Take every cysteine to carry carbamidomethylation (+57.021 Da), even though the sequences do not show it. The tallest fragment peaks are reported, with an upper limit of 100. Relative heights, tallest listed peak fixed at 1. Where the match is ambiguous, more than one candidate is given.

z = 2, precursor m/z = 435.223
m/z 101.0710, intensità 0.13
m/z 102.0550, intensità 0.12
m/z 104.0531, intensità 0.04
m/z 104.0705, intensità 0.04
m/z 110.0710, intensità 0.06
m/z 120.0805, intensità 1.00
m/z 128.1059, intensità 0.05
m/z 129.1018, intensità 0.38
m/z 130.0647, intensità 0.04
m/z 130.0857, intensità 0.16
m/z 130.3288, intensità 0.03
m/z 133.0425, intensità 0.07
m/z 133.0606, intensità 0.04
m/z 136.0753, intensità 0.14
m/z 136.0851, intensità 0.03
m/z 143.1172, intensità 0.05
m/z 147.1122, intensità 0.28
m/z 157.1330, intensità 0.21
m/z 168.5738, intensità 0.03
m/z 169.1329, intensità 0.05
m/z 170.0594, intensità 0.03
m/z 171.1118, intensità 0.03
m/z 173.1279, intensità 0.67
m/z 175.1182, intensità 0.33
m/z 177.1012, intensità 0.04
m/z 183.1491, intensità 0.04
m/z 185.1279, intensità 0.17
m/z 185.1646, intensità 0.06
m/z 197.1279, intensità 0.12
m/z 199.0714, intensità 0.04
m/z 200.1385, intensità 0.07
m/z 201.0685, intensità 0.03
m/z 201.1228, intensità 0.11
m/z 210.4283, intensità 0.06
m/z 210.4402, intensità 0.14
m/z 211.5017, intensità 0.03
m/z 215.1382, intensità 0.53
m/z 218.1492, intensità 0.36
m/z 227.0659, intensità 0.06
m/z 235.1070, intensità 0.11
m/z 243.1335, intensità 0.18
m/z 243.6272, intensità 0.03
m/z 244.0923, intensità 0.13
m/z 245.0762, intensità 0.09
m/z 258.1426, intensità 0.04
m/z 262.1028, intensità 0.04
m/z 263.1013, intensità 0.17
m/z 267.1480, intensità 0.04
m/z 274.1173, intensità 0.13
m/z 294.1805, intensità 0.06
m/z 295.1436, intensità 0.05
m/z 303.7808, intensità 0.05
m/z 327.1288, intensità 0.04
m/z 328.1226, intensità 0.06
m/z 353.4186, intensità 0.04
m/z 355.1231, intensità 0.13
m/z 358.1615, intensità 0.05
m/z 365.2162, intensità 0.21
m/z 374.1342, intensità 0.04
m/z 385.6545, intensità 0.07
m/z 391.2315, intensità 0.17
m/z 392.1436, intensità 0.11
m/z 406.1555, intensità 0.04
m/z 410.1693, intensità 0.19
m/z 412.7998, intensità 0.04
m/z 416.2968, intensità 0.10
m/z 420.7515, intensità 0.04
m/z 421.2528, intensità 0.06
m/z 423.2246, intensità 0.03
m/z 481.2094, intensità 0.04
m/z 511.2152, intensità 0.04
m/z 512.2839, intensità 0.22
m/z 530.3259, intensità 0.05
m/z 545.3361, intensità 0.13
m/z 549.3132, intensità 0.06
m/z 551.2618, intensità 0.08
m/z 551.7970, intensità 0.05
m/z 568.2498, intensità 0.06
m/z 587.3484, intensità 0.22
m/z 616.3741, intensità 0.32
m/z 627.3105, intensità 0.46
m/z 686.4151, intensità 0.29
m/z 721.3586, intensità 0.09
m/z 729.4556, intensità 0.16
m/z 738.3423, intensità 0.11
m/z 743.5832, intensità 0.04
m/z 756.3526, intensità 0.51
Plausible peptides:
* LEDFFAK: 0.99
Mods: none; Formula: C42H60N8O12; Explained intensity: 45%; Bonds covered: 6 of 6; Peptide ends: one end was not made by the enzyme; Order taken from the database: none
Fragment matches:
m/z 102.06: E immonium
m/z 120.08: F immonium
m/z 129.10: y1-H2O
m/z 130.09: y1-NH3
m/z 147.11: y1
m/z 200.14: y2-H2O
m/z 201.12: y2-NH3
m/z 215.14: a2
m/z 218.15: y2
m/z 243.13: b2
m/z 358.16: b3
m/z 365.22: y3
m/z 374.13: int. EDF-H2O
m/z 392.14: int. EDF
m/z 410.17: int. DFF
m/z 481.21: int. DFFA
m/z 512.28: y4
m/z 627.31: y5
m/z 738.34: y6-H2O
m/z 756.35: y6

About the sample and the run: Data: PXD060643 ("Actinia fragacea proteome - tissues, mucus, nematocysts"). Organism(s): Actinia fragacea. Experimental condition: extract: SDT buffer protein extract, trypsin digest. The protease here was trypsin. Precursors were fragmented using HCD; instrument: Q Exactive HF.